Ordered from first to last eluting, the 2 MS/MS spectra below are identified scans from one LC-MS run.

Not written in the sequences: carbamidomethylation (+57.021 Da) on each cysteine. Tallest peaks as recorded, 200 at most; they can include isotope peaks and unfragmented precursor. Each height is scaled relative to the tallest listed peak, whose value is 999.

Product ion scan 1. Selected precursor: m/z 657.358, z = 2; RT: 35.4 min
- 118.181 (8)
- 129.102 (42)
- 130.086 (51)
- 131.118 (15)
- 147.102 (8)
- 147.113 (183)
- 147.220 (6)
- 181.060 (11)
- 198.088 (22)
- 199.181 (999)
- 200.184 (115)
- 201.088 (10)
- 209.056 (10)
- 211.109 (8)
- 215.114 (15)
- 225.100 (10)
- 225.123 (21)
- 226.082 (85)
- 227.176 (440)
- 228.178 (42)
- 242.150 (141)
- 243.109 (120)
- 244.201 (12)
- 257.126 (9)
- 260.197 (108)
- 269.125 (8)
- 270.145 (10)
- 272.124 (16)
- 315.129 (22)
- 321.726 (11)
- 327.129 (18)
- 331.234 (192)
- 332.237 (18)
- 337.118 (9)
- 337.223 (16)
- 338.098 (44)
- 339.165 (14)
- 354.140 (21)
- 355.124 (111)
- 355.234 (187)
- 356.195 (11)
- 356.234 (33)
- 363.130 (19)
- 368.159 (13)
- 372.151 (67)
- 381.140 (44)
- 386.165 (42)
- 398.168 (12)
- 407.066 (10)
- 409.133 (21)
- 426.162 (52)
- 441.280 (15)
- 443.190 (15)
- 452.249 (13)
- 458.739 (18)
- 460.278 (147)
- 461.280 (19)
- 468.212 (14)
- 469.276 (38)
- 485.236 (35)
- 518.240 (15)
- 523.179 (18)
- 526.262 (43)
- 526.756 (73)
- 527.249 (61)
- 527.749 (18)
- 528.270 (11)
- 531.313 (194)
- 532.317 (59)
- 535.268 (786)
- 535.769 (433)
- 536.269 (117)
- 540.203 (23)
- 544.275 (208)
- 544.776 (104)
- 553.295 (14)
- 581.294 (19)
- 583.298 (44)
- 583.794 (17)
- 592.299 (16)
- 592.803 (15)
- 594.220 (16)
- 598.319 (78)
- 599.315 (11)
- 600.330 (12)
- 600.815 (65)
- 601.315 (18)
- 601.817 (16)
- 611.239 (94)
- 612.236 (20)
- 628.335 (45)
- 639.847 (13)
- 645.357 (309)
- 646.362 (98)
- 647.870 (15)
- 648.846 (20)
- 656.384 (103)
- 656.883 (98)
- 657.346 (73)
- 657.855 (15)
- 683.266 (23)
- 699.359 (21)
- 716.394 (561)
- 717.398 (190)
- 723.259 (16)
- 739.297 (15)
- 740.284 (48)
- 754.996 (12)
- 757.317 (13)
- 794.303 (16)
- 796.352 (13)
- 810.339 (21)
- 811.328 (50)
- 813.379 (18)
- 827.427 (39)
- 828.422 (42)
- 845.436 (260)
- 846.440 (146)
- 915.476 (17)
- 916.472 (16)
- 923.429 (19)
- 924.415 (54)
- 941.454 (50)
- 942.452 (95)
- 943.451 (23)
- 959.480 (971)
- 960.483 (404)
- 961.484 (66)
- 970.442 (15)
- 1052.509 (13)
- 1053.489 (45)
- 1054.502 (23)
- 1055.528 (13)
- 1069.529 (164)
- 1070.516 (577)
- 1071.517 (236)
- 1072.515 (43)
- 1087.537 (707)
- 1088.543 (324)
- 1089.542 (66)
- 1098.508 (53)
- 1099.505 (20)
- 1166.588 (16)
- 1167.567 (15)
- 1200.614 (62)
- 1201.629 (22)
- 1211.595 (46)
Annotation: y1 at 147.113; y2 at 260.197; y3 at 331.234; y4 at 460.278; y5 at 531.313; y6 at 645.357; y7 at 716.394; y8 at 845.436; y9 at 959.480; y10 at 1087.537; y10^2+ at 544.275; y11 at 1200.614; y11^2+ at 600.815; b2 at 227.176; b3 at 355.234; b4 at 469.276; b5 at 598.319; y1-18 at 129.102; y1-17 at 130.086; y6-17 at 628.335; y8-18 at 827.427; y9-17 at 942.452; y10-18 at 1069.529; y10-17 at 1070.516; y10-18^2+ at 535.268; y11-17^2+ at 592.299; b3-18 at 337.223; b4-17 at 452.249; b5-17 at 581.294; a2 at 199.181; a4 at 441.280; prec-17^2+ at 648.846; internal-EA at 201.088; internal-QN-28 at 215.114; internal-IQ at 242.150; internal-QN at 243.109; internal-ANA at 257.126; internal-AEA at 272.124; internal-NEA at 315.129; internal-QNE-18 at 354.140; internal-IQN at 356.195; internal-QNE at 372.151; internal-EANA at 386.165; internal-QNEA at 443.190; internal-IQNE at 485.236; a2 M+1 at 200.184; b2 M+1 at 228.178; y3 M+1 at 332.237; b3 M+1 at 356.234; y4 M+1 at 461.280; y5 M+1 at 532.317; y10-18^2+ M+1 at 535.769; y10-18^2+ M+2 at 536.269; y10^2+ M+1 at 544.776; y11-17^2+ M+1 at 592.803; y11^2+ M+1 at 601.315; y11^2+ M+2 at 601.817; y6 M+1 at 646.362; y7 M+1 at 717.398; y8 M+1 at 846.440; y9-17 M+1 at 943.451; y9 M+1 at 960.483; y9 M+2 at 961.484; y10-17 M+1 at 1071.517; y10-17 M+2 at 1072.515; y10 M+1 at 1088.543; y10 M+2 at 1089.542
Best hit: IIQNEANAEALK
Confidence in the match: 99%
Other possibilities: none
Intensity explained: 83%; Protein: RELT-like protein 2 (RELL2, Q8NC24)

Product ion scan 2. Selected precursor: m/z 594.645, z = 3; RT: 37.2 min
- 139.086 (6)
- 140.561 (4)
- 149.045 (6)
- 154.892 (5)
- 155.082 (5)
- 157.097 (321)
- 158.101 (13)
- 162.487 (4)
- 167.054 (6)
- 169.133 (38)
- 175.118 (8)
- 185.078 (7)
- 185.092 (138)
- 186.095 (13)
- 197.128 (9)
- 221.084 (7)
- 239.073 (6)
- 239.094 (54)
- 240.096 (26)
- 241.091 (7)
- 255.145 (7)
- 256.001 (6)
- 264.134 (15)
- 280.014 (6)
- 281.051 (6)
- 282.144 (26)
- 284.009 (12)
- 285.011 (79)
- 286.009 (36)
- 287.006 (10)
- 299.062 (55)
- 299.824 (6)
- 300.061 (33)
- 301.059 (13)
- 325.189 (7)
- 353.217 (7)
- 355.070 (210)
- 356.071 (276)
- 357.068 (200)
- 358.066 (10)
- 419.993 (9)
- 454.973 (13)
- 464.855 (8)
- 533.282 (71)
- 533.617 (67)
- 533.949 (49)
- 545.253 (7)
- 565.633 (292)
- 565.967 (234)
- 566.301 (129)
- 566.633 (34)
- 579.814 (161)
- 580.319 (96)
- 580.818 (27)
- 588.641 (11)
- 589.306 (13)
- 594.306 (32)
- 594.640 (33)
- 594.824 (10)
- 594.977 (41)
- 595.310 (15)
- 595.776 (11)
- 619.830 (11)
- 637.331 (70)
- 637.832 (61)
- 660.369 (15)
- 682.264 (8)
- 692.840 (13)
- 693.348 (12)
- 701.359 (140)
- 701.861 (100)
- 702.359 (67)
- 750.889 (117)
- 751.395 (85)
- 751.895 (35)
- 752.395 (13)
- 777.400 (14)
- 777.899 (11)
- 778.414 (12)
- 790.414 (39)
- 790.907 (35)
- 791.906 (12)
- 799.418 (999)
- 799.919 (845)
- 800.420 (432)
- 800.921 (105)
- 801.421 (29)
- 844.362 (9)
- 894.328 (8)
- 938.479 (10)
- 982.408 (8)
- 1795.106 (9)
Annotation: y1 at 175.118; y6 at 660.369; y11^2+ at 579.814; y12^2+ at 637.331; y13^2+ at 701.359; y14^2+ at 750.889; y15^2+ at 799.418; y15^3+ at 533.282; y16^3+ at 565.633; b2 at 185.092; b3 at 282.144; y2-17 at 255.145; y13-17^2+ at 692.840; y15-18^2+ at 790.414; b3-18 at 264.134; a2 at 157.097; prec-18^3+ at 588.641; prec^3+ at 594.640; internal-PV-28 at 169.133; internal-PV at 197.128; internal-PVQ at 325.189; a2 M+1 at 158.101; b2 M+1 at 186.095; y15^3+ M+1 at 533.617; y15^3+ M+2 at 533.949; y16^3+ M+1 at 565.967; y16^3+ M+2 at 566.301; y16^3+ M+3 at 566.633; y11^2+ M+1 at 580.319; y11^2+ M+2 at 580.818; prec^3+ M+1 at 594.977; prec^3+ M+2 at 595.310; y12^2+ M+1 at 637.832; y13^2+ M+1 at 701.861; y13^2+ M+2 at 702.359; y14^2+ M+1 at 751.395; y14^2+ M+2 at 751.895; y14^2+ M+3 at 752.395; y15^2+ M+1 at 799.919; y15^2+ M+2 at 800.420; y15^2+ M+3 at 800.921
Best hit: SPPVQN[Deamidated]GGLRDSSLTPR
Confidence in the match: 90%
Other possibilities: none
Intensity explained: 78%; Protein: RELT-like protein 2 (RELL2, Q8NC24)

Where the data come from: Organism(s): Homo sapiens. Acquired with HCD fragmentation.